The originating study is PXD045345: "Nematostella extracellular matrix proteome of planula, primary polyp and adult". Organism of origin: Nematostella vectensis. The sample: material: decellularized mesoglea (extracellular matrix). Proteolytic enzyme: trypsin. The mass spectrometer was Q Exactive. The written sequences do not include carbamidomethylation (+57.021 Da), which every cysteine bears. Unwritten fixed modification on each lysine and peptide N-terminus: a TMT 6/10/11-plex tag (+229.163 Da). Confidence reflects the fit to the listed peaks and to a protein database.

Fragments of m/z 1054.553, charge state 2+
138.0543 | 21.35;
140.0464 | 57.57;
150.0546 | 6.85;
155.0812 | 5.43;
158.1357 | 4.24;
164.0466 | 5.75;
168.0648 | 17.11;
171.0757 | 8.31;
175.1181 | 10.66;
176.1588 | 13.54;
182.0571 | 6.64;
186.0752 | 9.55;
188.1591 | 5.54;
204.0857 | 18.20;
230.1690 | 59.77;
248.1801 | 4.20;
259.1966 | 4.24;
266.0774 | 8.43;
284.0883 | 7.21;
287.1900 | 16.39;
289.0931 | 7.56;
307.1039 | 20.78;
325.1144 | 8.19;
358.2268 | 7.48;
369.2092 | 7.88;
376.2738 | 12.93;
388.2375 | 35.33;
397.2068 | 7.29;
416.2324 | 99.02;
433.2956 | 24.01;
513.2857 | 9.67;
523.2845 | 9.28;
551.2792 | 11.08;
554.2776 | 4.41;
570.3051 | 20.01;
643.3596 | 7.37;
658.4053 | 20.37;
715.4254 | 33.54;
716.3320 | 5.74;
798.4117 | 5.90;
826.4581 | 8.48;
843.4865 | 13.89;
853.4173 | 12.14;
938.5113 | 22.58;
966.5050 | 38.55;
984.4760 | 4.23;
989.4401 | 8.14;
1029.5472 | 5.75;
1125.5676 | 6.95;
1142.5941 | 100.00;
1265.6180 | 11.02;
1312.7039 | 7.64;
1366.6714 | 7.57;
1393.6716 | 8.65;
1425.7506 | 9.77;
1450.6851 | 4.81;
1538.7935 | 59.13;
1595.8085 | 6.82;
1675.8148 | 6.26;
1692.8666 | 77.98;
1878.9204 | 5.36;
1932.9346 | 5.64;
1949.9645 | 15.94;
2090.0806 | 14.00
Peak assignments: 376.2738 -> y1 +K, 433.2956 -> y2 +G, 658.4053 -> y4 +PQ, 715.4254 -> y5 +G, 843.4865 -> y6 +Q, 1029.5472 -> y8 +GE, 1142.5941 -> y9 +P[Oxidation], 1312.7039 -> y11 +GL, 1425.7506 -> y12 +P[Oxidation], 1538.7935 -> y13 +P[Oxidation], 1595.8085 -> y14 +G, 798.4117 -> y14²⁺, 1692.8666 -> y15 +P, 287.1900 -> b1 +G, 416.2324 -> b2 +E, 513.2857 -> b3 +P, 570.3051 -> b4 +G, 853.4173 -> b7 +P[Oxidation]P[Oxidation]G, 966.5050 -> b8 +L, 1265.6180 -> b11 +P[Oxidation]GE, 1393.6716 -> b12 +Q, 1450.6851 -> b13 +G, 1675.8148 -> b15 +PQ, 826.4581 -> y6-NH3, 1125.5676 -> y9-NH3, 259.1966 -> a1, 388.2375 -> a2, 938.5113 -> a8, 155.0812 -> int. PG, 171.0757 -> int. GP[Oxidation], 397.2068 -> int. P[Oxidation]P[Oxidation]GL, 551.2792 -> int. PGP[Oxidation]P[Oxidation]GL, 230.1690 -> intact tag
Possible peptides:
1) GEPGP[Oxidation]P[Oxidation]GLP[Oxidation]GEQGPQGK (prob. 0.75)